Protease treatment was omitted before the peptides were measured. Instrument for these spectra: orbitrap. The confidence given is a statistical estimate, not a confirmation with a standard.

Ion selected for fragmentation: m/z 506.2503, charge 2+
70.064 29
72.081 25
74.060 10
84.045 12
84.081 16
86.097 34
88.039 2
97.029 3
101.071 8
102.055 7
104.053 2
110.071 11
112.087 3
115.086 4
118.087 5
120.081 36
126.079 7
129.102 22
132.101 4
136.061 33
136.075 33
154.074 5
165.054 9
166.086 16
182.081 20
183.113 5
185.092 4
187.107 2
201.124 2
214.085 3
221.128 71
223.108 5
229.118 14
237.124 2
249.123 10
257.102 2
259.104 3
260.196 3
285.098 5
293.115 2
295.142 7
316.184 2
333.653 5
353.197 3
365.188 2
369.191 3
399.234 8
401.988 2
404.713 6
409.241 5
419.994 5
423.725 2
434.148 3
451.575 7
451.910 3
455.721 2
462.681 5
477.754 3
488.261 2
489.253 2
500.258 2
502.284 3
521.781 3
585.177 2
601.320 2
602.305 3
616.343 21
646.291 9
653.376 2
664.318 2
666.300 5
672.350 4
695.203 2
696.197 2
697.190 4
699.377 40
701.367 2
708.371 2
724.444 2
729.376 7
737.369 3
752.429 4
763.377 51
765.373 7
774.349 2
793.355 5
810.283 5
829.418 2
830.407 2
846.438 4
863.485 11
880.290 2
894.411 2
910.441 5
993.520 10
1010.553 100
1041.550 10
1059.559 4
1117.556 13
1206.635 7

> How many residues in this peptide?
The peptide is 8 residues long.

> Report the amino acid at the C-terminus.
It is valine (V).

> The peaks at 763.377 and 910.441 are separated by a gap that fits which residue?
Here the gap is 147.064, a match for phenylalanine (F) with its residue mass of 147.068.

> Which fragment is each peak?
- a2, 221.128
- y6, 763.377
- y6-CH4SO, 699.377
- imm F, 120.081
- imm V, 72.081
- y5, 616.343
- y2-H2O, 229.118
- imm E-H2O, 84.045
- a1, 74.060
- b2, 249.123
- b6, 765.373
- imm E, 102.055
- b5, 666.300
- y1, 118.087
- b5(2+), 333.653
- y7, 910.441
- b5-CH4SO, 602.305
- imm R-NH3, 112.087
- b7, 894.411
- imm M, 104.053
- y7(2+), 455.721
- y7-CH4SO(2+), 423.725
- b6-CH4SO, 701.367

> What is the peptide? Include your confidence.
TFM[+15.9949]NRVEV, high